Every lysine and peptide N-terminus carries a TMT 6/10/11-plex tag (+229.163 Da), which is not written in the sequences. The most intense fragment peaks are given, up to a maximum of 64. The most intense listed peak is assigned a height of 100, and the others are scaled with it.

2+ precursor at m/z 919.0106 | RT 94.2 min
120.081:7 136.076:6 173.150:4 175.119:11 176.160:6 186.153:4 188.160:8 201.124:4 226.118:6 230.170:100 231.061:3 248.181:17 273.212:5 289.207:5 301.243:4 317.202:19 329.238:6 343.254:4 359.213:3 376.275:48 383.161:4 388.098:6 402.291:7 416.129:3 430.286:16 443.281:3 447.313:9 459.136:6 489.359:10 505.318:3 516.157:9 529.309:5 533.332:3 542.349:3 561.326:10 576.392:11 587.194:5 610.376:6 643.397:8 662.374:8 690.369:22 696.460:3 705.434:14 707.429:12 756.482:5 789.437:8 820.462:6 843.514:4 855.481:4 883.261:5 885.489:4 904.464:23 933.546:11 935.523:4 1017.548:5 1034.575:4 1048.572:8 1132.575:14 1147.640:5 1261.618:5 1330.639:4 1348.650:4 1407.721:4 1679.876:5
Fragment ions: 230.170 whole tag, 376.275 y1, 904.464 b6, 690.369 b4, 317.202 b1, 430.286 b2, 705.434 y4, 1132.575 b8, 576.392 y3, 933.546 y6, 561.326 b3, 489.359 y2, 789.437 b5, 1048.572 y7, 662.374 a4, 402.291 a2, 820.462 y5, 1261.618 b9, 289.207 a1, 1147.640 y8, 1017.548 b7, 1348.650 b10, 1407.721 y10, 1330.639 b10-H2O, 201.124 internal SI, 533.332 a3
Candidates:
1. SLMEVDLDESIK [90%]
Precursor error: +6.0 ppm | Intensity explained: 63% | Bond coverage: 11 of 11 | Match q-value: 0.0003 | Protein: Replication factor C subunit 1 (Gnf1, P35600) | Taxon: Drosophila melanogaster | Measured neutral mass: 1836.007 Da | Residues whose order the peaks leave open: none

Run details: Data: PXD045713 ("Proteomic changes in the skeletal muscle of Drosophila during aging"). The sample was taken from Drosophila melanogaster. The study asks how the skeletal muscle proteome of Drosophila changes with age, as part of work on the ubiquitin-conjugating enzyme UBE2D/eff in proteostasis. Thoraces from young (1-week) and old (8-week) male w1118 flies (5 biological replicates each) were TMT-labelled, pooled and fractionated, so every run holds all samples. Digestion: trypsin. Acquired on Orbitrap Fusion with HCD.